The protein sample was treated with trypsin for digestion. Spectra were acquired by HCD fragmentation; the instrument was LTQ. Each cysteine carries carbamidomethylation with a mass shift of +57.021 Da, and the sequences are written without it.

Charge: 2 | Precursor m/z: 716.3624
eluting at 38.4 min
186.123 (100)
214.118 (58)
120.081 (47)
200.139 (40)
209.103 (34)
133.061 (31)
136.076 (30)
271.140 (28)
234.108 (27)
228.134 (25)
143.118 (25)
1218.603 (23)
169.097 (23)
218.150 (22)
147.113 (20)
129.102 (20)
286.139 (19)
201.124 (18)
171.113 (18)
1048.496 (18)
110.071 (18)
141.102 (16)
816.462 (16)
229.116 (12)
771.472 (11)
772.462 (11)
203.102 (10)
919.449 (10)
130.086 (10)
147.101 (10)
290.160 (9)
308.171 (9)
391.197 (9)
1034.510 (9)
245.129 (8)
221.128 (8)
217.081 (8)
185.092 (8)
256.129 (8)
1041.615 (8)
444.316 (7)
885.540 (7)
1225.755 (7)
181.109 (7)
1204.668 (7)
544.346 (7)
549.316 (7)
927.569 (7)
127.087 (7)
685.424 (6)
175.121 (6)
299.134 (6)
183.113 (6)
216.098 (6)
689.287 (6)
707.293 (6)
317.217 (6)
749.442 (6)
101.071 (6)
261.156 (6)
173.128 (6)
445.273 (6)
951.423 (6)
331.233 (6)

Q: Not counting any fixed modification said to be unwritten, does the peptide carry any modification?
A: No, none.

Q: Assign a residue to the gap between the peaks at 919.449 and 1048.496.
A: The spacing comes out at 129.047. That corresponds to glutamate (E), residue mass 129.043.

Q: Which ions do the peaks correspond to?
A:
* 129.102 = y1-H2O
* 130.086 = y1-NH3
* 147.113 = y1
* 186.123 = a2
* 200.139 = y2-H2O
* 201.124 = y2-NH3
* 214.118 = b2
* 218.150 = y2
* 271.140 = b3
* 331.233 = y3
* 444.316 = y4
* 919.449 = y8
* 1048.496 = y9
* 1218.603 = y11

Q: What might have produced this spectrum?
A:
* NVGIEDNMDLIAK: almost certain

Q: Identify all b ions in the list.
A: b2 and b3.

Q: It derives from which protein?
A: Large ribosomal subunit protein mL102 (rPPR5) (At2g37230, Q9ZUU3), residues 608 to 620; it is shared, with other genes numbering 2.

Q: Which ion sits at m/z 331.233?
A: The identity of the m/z 331.233 peak is y3: the last 3 residues (IAK), charge 1+.